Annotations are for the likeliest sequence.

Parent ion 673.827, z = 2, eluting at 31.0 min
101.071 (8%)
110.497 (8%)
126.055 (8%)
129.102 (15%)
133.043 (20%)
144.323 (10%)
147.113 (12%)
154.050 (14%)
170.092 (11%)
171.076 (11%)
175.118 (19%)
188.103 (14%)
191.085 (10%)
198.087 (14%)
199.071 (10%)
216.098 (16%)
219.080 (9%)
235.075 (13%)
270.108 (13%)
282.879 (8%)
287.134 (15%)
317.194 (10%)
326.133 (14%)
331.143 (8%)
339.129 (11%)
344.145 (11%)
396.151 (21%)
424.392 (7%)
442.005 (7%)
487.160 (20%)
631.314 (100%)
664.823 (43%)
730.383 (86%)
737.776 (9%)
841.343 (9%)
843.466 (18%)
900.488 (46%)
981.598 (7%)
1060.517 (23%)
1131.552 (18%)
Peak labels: y1 +R (175.118); y3 +AA (317.194); y6 +GQE (631.314); y7 +V (730.383); y8 +L (843.466); y9 +G (900.488); y10 +C[+57.0215] (1060.517); y11 +A (1131.552); b2 +QS (216.098); b3 +A (287.134); b2-18 (198.087); b2-17 (199.071); b3-17 (270.108); b5-17 (487.160); a1 (101.071); a2 (188.103); p-18^2 (664.823); internal C[+57.0215]GL (331.143); immonium C(cam) (133.043)
Putative peptide: QSAC[+57.0215]GLVGQEAAR
Conf.: very strong
PTMs: carbamidomethylation on C4
Intensity explained: 69%
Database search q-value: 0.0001
From protein: RuvB-like helicase (RUVBL1, A0A671W2D9)
Location: 85-97
Protein's organism: Sparus aurata
Observed mass: 1345.639 Da

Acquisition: The specimen is from Sparus aurata. Experimental condition: material: skin mucus; treatment: hypoxia. The sample was digested using trypsin. The mass spectrometer was Q Exactive.